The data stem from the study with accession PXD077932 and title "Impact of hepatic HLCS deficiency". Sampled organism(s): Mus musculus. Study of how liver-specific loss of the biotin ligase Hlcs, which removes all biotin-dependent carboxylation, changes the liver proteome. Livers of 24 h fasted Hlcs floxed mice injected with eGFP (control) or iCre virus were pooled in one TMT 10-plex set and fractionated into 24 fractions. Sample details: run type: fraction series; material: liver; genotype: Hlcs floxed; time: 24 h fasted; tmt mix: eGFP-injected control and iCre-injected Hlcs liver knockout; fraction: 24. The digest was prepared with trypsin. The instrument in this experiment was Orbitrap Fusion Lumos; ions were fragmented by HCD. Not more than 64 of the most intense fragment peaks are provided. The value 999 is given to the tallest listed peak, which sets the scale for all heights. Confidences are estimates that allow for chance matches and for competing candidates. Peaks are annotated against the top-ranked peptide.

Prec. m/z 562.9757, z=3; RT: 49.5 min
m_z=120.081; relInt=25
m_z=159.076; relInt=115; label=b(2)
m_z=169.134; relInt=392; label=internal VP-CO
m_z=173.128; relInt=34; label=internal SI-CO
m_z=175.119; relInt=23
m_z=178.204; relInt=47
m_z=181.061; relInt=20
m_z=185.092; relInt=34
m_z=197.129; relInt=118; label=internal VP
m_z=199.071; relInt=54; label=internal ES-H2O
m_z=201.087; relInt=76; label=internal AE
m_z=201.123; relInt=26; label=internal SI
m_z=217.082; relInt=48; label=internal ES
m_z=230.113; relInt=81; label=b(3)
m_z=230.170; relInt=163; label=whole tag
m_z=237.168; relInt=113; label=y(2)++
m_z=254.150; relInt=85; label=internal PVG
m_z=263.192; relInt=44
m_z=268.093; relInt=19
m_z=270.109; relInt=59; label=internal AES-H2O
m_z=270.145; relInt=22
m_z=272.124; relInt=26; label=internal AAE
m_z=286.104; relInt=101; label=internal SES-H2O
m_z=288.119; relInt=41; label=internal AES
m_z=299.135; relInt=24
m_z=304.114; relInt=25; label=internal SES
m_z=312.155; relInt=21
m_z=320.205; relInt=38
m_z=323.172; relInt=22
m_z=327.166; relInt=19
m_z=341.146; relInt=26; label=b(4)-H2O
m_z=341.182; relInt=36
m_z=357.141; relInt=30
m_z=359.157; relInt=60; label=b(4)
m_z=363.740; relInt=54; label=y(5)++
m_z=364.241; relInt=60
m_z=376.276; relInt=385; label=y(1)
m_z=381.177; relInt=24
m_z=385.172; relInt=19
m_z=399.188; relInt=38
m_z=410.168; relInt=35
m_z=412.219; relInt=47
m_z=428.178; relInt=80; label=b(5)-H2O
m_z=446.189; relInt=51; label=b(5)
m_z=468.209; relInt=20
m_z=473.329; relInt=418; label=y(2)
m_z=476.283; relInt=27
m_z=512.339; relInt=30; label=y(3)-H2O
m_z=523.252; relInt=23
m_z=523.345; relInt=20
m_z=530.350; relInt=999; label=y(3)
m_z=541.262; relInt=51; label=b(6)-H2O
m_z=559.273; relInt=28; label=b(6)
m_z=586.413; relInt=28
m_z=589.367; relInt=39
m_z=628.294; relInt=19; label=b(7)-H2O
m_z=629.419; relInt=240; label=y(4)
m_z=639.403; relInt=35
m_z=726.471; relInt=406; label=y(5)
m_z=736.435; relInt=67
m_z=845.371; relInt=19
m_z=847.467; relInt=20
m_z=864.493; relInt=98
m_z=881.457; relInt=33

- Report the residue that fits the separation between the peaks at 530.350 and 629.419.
  Taking the difference yields 99.069, in agreement with valine (V), residue mass 99.068.

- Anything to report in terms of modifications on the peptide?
  Yes, as follows: a TMT 6/10/11-plex tag on K15.

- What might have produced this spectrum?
  * SAAESISESVPVGPK(tmt) (prob. 99%)

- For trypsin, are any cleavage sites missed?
  No.